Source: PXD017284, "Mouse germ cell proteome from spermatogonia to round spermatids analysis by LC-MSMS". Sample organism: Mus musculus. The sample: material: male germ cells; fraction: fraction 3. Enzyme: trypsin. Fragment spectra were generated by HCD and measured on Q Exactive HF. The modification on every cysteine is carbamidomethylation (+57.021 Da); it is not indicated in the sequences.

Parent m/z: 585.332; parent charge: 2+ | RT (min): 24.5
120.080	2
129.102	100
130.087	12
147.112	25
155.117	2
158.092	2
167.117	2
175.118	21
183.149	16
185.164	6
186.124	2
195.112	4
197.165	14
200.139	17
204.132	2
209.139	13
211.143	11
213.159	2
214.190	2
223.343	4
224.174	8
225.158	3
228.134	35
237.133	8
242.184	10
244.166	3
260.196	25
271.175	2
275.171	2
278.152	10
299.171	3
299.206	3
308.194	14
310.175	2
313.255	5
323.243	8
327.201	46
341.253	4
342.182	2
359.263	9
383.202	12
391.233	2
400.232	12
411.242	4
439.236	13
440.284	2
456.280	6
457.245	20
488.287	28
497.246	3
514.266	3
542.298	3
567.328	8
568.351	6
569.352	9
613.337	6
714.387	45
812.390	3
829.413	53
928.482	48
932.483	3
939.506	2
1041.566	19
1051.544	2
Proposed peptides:
1) KLVN[+0.9840]TVNPGAR: 99%
Modifications: deamidation on N4; Formula: C50H88N16O16; Backbone bonds with an ion: 8 of 10; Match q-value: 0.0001; Observed mass: 1168.649 Da; Order taken from the database: P8-A10
Peak assignments: 158.092 -> y1-NH3, 175.118 -> y1, 214.190 -> a2, 224.174 -> b2-H2O, 225.158 -> b2-NH3, 242.184 -> b2, 313.255 -> a3, 323.243 -> b3-H2O, 341.253 -> b3, 383.202 -> y4-NH3, 400.232 -> y4, 456.280 -> b4, 497.246 -> y5-NH3, 514.266 -> y5, 613.337 -> y6, 714.387 -> y7, 812.390 -> y8-NH3, 829.413 -> y8, 928.482 -> y9, 1041.566 -> y10